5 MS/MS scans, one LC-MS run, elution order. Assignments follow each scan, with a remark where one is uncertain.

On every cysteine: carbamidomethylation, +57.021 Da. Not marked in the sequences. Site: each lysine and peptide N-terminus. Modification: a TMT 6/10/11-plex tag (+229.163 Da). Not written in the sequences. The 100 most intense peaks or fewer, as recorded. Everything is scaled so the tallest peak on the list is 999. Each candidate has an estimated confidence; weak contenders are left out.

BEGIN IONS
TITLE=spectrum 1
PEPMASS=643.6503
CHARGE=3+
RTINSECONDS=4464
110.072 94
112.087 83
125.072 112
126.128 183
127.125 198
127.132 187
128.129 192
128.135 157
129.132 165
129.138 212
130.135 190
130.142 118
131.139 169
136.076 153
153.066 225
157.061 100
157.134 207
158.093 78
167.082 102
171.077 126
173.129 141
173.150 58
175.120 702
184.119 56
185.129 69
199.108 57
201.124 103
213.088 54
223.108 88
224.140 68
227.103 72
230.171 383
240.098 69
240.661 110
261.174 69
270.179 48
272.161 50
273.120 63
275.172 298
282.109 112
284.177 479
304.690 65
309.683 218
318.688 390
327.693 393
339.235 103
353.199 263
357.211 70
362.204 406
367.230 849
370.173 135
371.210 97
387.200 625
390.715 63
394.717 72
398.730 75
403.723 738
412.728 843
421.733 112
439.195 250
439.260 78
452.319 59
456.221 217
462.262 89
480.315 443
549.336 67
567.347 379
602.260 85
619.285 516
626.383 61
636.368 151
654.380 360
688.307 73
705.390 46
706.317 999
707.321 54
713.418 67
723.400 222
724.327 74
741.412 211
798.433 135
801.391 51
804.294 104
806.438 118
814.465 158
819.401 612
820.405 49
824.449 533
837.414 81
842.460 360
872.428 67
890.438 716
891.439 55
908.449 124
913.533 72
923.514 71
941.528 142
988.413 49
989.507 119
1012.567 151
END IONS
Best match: HLSSSTVAISYS[Phospho]PDR
Confidence: 99%
Precursor error: +2.4 ppm | Matched intensity: 80%
What each peak is: 706.317 -> y6-H3PO4 | 367.230 -> b1 | 412.728 -> b6-H2O++ | 890.438 -> y8-H3PO4 | 175.120 -> y1 | 387.200 -> y3 | 819.401 -> y7-H3PO4 | 824.449 -> b6-H2O | 619.285 -> y5-H3PO4 | 284.177 -> b3++ | 480.315 -> b2 | 362.204 -> b5-H2O++ | 327.693 -> b4++ | 318.688 -> b4-H2O++ | 230.171 -> tag ion | 567.347 -> b3 | 654.380 -> b4 | 842.460 -> b6 | 275.172 -> b3-H2O++ | 723.400 -> b5-H2O | 456.221 -> y4-H3PO4 | 129.138 -> reporter ion | 741.412 -> b5 | 157.134 -> internal AI-CO | 127.125 -> reporter ion | 128.129 -> reporter ion | 130.135 -> reporter ion | 127.132 -> reporter ion | 126.128 -> reporter ion | 131.139 -> reporter ion | 129.132 -> reporter ion | 814.465 -> a6 | 128.135 -> reporter ion | 136.076 -> imm(Y) | 1012.567 -> b8 | 636.368 -> b4-H2O | 941.528 -> b7 | 173.129 -> internal LS-CO | 370.173 -> y3-NH3 | 989.507 -> y9-H3PO4 | 130.142 -> reporter ion | 421.733 -> b6++ | 240.661 -> b2++ | 804.294 -> y6 | 201.124 -> internal LS | 339.235 -> a1 | 371.210 -> b5++ | 110.072 -> imm(H) | 462.262 -> b7-H2O++ | 112.087 -> imm(R-NH3) | 158.093 -> y1-NH3 | 913.533 -> a7 | 923.514 -> b7-H2O | 185.129 -> internal AI | 549.336 -> b3-H2O | 713.418 -> a5 | 273.120 -> y2-NH3 | 626.383 -> a4 | 452.319 -> a2 | 184.119 -> b1++ | 891.439 -> y8-H3PO4 isotope | 707.321 -> y6-H3PO4 isotope | 213.088 -> internal PD | 272.161 -> internal TVA | 820.405 -> y7-H3PO4 isotope | 988.413 -> y8

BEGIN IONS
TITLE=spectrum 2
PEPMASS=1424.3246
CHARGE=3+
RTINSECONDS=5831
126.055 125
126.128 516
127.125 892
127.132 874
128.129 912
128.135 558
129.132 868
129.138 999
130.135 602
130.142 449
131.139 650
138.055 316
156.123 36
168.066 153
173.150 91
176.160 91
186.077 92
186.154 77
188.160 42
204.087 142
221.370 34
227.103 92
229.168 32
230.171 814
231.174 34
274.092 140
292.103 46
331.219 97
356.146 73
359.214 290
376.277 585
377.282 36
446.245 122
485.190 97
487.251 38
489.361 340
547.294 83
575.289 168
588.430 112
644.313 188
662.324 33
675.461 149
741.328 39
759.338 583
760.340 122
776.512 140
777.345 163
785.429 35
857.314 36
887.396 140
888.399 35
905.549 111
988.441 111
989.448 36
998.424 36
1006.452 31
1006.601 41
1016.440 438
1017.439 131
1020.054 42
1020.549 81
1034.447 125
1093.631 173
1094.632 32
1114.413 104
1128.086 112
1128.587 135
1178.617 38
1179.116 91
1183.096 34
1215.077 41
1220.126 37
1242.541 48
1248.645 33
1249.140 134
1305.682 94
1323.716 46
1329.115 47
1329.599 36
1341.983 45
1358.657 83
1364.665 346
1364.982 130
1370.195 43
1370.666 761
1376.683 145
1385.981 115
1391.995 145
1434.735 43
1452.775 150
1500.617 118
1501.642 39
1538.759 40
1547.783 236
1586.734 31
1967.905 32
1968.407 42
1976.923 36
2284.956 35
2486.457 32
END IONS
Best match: ESES[Phospho]DQEPEEEIGM[Oxidation]TSEKNDETESTETSVLK
Confidence: 99%
Precursor error: +4.2 ppm | Matched intensity: 73%
What each peak is: 129.138 -> reporter ion | 128.129 -> reporter ion | 127.125 -> reporter ion | 127.132 -> reporter ion | 129.132 -> reporter ion | 230.171 -> tag ion | 131.139 -> reporter ion | 130.135 -> reporter ion | 376.277 -> y1 | 759.338 -> b5-H3PO4 | 128.135 -> reporter ion | 126.128 -> reporter ion | 130.142 -> reporter ion | 1016.440 -> b7-H3PO4 | 489.361 -> y2 | 359.214 -> b1 | 644.313 -> b4-H3PO4 | 1093.631 -> y8 | 575.289 -> b3 | 1452.775 -> y11 | 675.461 -> y4 | 776.512 -> y5 | 887.396 -> b6-H3PO4 | 1128.587 -> y16++ isotope | 1017.439 -> b7-H3PO4 isotope | 760.340 -> b5-H3PO4 isotope | 446.245 -> b2 | 1500.617 -> b11-H3PO4 | 1128.086 -> y16++ | 588.430 -> y3 | 905.549 -> y6 | 1114.413 -> b7 | 485.190 -> internal EPEE | 331.219 -> a1 | 227.103 -> internal EP | 1179.116 -> y17++ isotope | 547.294 -> a3 | 1020.549 -> y14++ isotope | 356.146 -> internal EPE | 1242.541 -> b9-H3PO4 | 1323.716 -> y10 | 1020.054 -> y14++ | 1006.601 -> y7 | 1178.617 -> y17++ | 377.282 -> y1 isotope | 857.314 -> b5 | 888.399 -> b6-H3PO4 isotope | 231.174 -> tag ion isotope | 1094.632 -> y8 isotope

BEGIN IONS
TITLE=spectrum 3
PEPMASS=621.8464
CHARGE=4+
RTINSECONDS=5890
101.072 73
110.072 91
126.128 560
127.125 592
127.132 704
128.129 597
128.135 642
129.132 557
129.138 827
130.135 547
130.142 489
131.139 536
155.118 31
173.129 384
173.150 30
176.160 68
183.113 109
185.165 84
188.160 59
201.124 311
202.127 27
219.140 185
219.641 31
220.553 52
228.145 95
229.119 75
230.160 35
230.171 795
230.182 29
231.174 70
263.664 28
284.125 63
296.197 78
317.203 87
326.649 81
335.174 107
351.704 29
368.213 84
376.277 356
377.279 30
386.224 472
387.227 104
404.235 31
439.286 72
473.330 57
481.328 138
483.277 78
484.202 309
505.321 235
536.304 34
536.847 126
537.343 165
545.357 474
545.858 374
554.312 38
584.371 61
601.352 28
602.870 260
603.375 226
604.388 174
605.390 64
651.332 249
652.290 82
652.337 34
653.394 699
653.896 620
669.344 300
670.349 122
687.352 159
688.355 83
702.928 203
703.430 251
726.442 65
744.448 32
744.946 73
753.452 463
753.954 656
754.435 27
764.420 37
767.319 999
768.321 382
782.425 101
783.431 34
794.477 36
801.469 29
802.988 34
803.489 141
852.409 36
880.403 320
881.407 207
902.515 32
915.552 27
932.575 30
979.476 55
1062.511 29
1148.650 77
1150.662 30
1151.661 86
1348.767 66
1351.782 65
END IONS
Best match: SS[Phospho]PADLVTVTDQKVEK
Confidence: 99%
Precursor error: +2.9 ppm | Matched intensity: 87%
What each peak is: 767.319 -> b5 | 129.138 -> reporter ion | 230.171 -> tag ion | 127.132 -> reporter ion | 653.394 -> y7++ | 753.954 -> y9++ isotope | 128.135 -> reporter ion | 653.896 -> y7++ isotope | 128.129 -> reporter ion | 127.125 -> reporter ion | 126.128 -> reporter ion | 129.132 -> reporter ion | 130.135 -> reporter ion | 131.139 -> reporter ion | 130.142 -> reporter ion | 545.357 -> y5++ | 386.224 -> b2-H3PO4 | 753.452 -> y9++ | 173.129 -> internal VT-CO | 768.321 -> b5 isotope | 545.858 -> y5++ isotope | 376.277 -> y1 | 880.403 -> b6 | 201.124 -> internal VT | 484.202 -> b2 | 669.344 -> b5-H3PO4 | 602.870 -> y6++ | 703.430 -> y8++ isotope | 505.321 -> y2 | 603.375 -> y6++ isotope | 881.407 -> b6 isotope | 702.928 -> y8++ | 604.388 -> y3 | 537.343 -> y5-NH3++ isotope | 481.328 -> y4++ | 536.847 -> y5-NH3++ | 670.349 -> b5-H3PO4 isotope | 183.113 -> internal VT-H2O | 387.227 -> b2-H3PO4 isotope | 782.425 -> b6-H3PO4 | 317.203 -> b1 | 652.290 -> b4 | 483.277 -> b3-H3PO4 | 229.119 -> internal DL | 744.946 -> y9-NH3++ | 101.072 -> imm(Q) | 231.174 -> tag ion isotope | 605.390 -> y3 isotope | 284.125 -> internal PAD | 979.476 -> b7 | 554.312 -> b4-H3PO4 | 794.477 -> y10-NH3++ | 852.409 -> a6 | 783.431 -> b6-H3PO4 isotope | 802.988 -> y10++ | 744.448 -> y9-H2O++ | 377.279 -> y1 isotope | 1062.511 -> b8-H2O | 601.352 -> internal DQK | 202.127 -> internal VT isotope

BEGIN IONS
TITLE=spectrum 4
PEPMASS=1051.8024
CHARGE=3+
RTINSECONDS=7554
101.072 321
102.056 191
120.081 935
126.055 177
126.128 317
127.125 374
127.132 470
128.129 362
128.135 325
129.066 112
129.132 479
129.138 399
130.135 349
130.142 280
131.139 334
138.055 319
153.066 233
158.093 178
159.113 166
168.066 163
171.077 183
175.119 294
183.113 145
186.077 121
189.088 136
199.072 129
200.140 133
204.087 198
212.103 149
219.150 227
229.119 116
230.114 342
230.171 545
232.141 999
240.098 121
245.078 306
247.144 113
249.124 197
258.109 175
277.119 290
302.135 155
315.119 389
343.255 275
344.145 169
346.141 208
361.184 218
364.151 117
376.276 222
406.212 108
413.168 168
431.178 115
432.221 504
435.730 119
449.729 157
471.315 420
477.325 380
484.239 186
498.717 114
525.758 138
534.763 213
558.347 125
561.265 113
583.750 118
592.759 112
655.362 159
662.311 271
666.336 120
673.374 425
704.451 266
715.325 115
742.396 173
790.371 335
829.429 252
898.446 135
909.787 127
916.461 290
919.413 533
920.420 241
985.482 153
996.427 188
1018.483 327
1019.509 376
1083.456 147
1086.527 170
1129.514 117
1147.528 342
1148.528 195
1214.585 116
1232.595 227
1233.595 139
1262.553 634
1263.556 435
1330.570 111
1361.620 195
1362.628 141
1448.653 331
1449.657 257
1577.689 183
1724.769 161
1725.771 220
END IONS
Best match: LQSDS[Phospho]SSSTQVFESVDEVEQTEAEGR
Confidence: 85%
Other candidates: LQSDSS[Phospho]SSTQVFESVDEVEQTEAEGR, probability 10%
Localization is not certain.
Precursor error: -0.6 ppm | Matched intensity: 76%
What each peak is, taking the likeliest candidate: 232.141 -> y2 | 120.081 -> imm(F) | 1262.553 -> y11 | 230.171 -> tag ion | 919.413 -> y8 | 432.221 -> y4 | 129.132 -> reporter ion | 127.132 -> reporter ion | 1263.556 -> y11 isotope | 673.374 -> b4 | 471.315 -> b2 | 129.138 -> reporter ion | 127.125 -> reporter ion | 128.129 -> reporter ion | 130.135 -> reporter ion | 230.114 -> internal TQ | 1147.528 -> y10 | 790.371 -> y7 | 131.139 -> reporter ion | 1448.653 -> y13 | 1018.483 -> y9 | 128.135 -> reporter ion | 101.072 -> imm(Q) | 126.128 -> reporter ion | 245.078 -> internal DE | 175.119 -> y1 | 277.119 -> internal FE | 916.461 -> b7-H3PO4 | 130.142 -> reporter ion | 343.255 -> b1 | 662.311 -> y6 | 1449.657 -> y13 isotope | 829.429 -> b6-H3PO4 | 920.420 -> y8 isotope | 219.150 -> internal VF-CO | 1232.595 -> b10-H3PO4 | 1725.771 -> y15 isotope | 361.184 -> y3 | 346.141 -> internal FES-H2O | 249.124 -> internal FE-CO | 1148.528 -> y10 isotope | 1361.620 -> y12 | 102.056 -> imm(E) | 996.427 -> b7-H2O | 171.077 -> internal ST-H2O | 1577.689 -> y14 | 158.093 -> y1-NH3 | 258.109 -> internal EQ | 742.396 -> b5-H3PO4 | 344.145 -> internal VDE | 1724.769 -> y15 | 655.362 -> b4-H2O | 302.135 -> internal SVD | 212.103 -> internal TQ-H2O | 1083.456 -> b8-H2O | 1362.628 -> y12 isotope | 1233.595 -> b10-H3PO4 isotope | 189.088 -> internal ST | 558.347 -> b3 | 240.098 -> internal EQ-H2O | 1129.514 -> y10-H2O | 364.151 -> internal FES | 229.119 -> internal EV | 431.178 -> internal ESVD | 561.265 -> y5 | 247.144 -> internal VF | 1330.570 -> b10

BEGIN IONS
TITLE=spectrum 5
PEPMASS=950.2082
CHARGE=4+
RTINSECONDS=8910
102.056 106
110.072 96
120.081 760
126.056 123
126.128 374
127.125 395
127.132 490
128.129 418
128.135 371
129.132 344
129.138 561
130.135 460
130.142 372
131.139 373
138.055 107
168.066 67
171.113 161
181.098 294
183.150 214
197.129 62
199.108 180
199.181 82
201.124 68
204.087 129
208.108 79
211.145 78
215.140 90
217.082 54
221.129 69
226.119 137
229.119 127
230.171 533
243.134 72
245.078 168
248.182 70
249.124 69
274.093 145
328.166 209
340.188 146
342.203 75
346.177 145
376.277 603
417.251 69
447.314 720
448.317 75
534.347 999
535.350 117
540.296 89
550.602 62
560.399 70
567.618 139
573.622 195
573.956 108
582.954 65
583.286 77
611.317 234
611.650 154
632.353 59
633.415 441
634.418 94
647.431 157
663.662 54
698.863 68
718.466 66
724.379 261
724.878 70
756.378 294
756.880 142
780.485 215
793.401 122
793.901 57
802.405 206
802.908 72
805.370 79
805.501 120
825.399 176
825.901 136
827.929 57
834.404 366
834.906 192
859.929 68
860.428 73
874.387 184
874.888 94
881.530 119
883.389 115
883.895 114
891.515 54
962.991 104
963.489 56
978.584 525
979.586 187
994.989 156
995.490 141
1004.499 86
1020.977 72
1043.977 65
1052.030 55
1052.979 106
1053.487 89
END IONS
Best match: M[Oxidation]KESETFS[Phospho]DSS[Phospho]PIEIIDEFPTFVSAK
Confidence: 75%
Other candidates: M[Oxidation]KESETFS[Phospho]DS[Phospho]SPIEIIDEFPTFVSAK, probability 15%
Localization is not certain.
What each peak is, taking the likeliest candidate: 534.347 -> y3 | 120.081 -> imm(F) | 447.314 -> y2 | 376.277 -> y1 | 129.138 -> reporter ion | 230.171 -> tag ion | 978.584 -> y7 | 127.132 -> reporter ion | 130.135 -> reporter ion | 633.415 -> y4 | 128.129 -> reporter ion | 127.125 -> reporter ion | 126.128 -> reporter ion | 131.139 -> reporter ion | 130.142 -> reporter ion | 128.135 -> reporter ion | 129.132 -> reporter ion | 756.378 -> b9-H3PO4++ | 780.485 -> y5 | 328.166 -> internal FPT-H2O | 979.586 -> y7 isotope | 340.188 -> internal PIE | 346.177 -> internal FPT | 756.880 -> b9-H3PO4++ isotope | 881.530 -> y6 | 535.350 -> y3 isotope | 883.389 -> b11-H3PO4++ | 883.895 -> b11-H3PO4++ isotope | 1052.979 -> b14-H3PO4++ | 102.056 -> imm(E) | 634.418 -> y4 isotope | 1053.487 -> b14-H3PO4++ isotope | 540.296 -> b5++ | 805.370 -> b9++ | 342.203 -> internal IID | 448.317 -> y2 isotope | 698.863 -> b8-H3PO4++

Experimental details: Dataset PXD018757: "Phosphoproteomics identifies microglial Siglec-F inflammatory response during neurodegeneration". In terms of species, the sample is from Mus musculus. Conditions of this sample: method: TMT labelled, phosphopeptide enrichment, LC-MS/MS. The protein sample was treated with trypsin for digestion. Peptide fragmentation: HCD.